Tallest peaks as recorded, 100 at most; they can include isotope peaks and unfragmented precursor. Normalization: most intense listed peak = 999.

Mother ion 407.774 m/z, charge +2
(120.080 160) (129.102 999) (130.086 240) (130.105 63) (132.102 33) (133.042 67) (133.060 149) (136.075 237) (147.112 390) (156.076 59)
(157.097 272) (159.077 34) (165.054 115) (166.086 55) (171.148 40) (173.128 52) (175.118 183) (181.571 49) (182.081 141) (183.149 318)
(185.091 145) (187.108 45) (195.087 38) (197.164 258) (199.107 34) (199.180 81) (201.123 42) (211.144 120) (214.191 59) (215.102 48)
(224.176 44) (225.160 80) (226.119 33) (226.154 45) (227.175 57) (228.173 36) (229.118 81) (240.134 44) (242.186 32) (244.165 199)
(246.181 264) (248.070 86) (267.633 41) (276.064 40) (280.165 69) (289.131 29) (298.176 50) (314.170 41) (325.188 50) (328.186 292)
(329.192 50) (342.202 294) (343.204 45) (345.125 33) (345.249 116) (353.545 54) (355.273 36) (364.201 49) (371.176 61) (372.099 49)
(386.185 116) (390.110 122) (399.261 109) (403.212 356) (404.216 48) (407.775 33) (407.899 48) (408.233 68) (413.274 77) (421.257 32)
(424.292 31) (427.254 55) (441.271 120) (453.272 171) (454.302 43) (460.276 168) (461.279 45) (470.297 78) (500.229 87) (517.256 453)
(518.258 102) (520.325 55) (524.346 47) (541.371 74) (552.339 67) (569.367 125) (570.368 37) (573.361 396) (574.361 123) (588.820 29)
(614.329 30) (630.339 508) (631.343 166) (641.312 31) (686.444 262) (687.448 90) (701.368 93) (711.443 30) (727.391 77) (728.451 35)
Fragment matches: 129.102 -> y1-H2O; 130.086 -> y1-NH3; 130.105 -> y1-H2O isotope; 147.112 -> y1; 214.191 -> a2; 224.176 -> b2-H2O; 225.160 -> b2-NH3; 228.173 -> y2-H2O; 242.186 -> b2; 246.181 -> y2; 314.170 -> DVV internal; 328.186 -> IDV internal; 329.192 -> IDV internal isotope; 342.202 -> IID internal; 343.204 -> IID internal isotope; 345.249 -> y3; 355.273 -> b3; 399.261 -> parent-NH3^2; 407.775 -> parent^2; 427.254 -> IDVV internal; 441.271 -> IIDV internal; 453.272 -> b4-NH3; 460.276 -> y4; 461.279 -> y4 isotope; 470.297 -> b4; 541.371 -> a5; 552.339 -> b5-NH3; 569.367 -> b5; 570.368 -> b5 isotope; 573.361 -> y5; 574.361 -> y5 isotope; 686.444 -> y6; 687.448 -> y6 isotope
Putative IDs:
  KIIDVVK [confident, 99%]
Modified residues: none; Molecular formula: C38H71N9O10; Monoisotopic mass: 813.5324 Da; From protein: Trifunctional enzyme subunit alpha, mitochondrial (HADHA, P40939); Residues: 303-309; Species: Homo sapiens; Termini: one end was not made by the enzyme; Stretches of unproven order: none

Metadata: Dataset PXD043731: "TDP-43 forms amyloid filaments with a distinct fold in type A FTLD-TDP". The sample originates from Homo sapiens. Sarkosyl-insoluble, pronase-treated TDP-43 filaments dissolved in HFIP, reduced, alkylated, chymotrypsin-digested, STAGE-tip fractionated; nanoLC C18 (HSS T3) on Orbitrap Eclipse, DDA HCD MS2. Proteins were digested with chymotrypsin. Instrument used: Orbitrap Eclipse. Fragmentation used: HCD.